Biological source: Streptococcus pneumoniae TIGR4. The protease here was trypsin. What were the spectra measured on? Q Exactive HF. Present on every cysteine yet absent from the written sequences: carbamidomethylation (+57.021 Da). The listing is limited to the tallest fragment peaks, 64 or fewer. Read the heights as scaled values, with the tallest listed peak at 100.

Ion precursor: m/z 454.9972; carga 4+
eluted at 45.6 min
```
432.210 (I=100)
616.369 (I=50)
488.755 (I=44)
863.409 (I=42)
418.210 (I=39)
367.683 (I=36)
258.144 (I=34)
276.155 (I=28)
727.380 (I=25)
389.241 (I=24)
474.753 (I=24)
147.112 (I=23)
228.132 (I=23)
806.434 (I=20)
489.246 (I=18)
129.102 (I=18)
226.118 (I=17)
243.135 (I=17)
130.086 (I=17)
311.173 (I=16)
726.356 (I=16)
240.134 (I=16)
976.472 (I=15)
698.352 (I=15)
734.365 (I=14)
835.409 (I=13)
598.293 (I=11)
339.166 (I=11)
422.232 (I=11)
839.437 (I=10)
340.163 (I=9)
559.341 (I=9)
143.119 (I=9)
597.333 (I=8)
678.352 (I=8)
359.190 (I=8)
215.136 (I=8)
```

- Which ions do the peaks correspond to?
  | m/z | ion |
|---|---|
| 129.102 | y1-H2O |
| 130.086 | y1-NH3 |
| 147.112 | y1 |
| 226.118 | PQ internal |
| 243.135 | EL internal |
| 258.144 | y2-H2O |
| 276.155 | y2 |
| 340.163 | PQGG internal |
| 367.683 | b6 2+ |
| 389.241 | y3 |
| 422.232 | b3 |
| 432.210 | b7 2+ |
| 488.755 | b8 2+ |
| 559.341 | y5 |
| 616.369 | y6 |
| 734.365 | b6 |
| 863.409 | b7 |

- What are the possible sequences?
  HQRPTNELPQGGIIEK
Conf.: 99%